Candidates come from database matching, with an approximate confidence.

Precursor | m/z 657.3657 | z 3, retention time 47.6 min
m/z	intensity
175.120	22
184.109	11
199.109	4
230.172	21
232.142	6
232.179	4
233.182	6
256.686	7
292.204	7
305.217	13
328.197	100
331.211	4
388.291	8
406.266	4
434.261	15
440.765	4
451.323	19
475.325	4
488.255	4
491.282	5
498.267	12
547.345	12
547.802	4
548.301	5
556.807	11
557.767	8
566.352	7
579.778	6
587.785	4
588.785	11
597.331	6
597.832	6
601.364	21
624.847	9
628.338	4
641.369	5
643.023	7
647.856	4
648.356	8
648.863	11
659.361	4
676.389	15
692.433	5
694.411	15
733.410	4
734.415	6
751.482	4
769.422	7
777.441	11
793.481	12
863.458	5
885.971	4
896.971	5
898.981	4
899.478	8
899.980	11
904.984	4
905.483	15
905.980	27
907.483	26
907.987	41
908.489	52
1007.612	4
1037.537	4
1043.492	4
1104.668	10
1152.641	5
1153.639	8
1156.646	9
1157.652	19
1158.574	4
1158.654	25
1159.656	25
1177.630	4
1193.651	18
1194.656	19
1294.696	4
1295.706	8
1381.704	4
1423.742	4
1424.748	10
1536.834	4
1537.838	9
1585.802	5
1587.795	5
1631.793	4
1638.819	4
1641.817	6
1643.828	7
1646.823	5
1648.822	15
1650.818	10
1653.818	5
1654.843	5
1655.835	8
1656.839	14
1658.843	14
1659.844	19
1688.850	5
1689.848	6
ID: (+304.21)-ELETPSEEK(+304.21)SGR [0.90]
PTMs: a TMTpro tag on the N-terminus and a TMTpro tag on K9; Elemental formula: C71[13C]14H142N18[15N]4O30; Calculated monoisotopic mass: 1969.0613 Da; Precursor mass error: +7.1 ppm; Explained intensity: 17%; Cleavages seen: 8 of 11; Species: Mus musculus; Precursor neutral mass: 1969.075 Da; Stretches of unproven order: P5-E7, K9-S10
Interpreted peaks: y1+ 175.120 | y2+ 232.142 | tag ion 305.217 | a1+ 406.266 | b1+ 434.261 | y5++ 440.765 | b2+ 547.345 | y8++ 597.331 | y8++ 13C 597.832 | y9++ 647.856 | b3+ 676.389 | y4+ 751.482 | b4+ 777.441 | y8+ 1193.651 | y8+ 13C 1194.656 | y9+ 1294.696 | y10+ 1423.742 | y11+ 1536.834

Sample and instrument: Sample species: Mus musculus. The sample: run type: fraction series; material: cerebellum; fraction: 42. For digestion, trypsin was used. How were the spectra acquired? On Orbitrap Exploris 480, using HCD.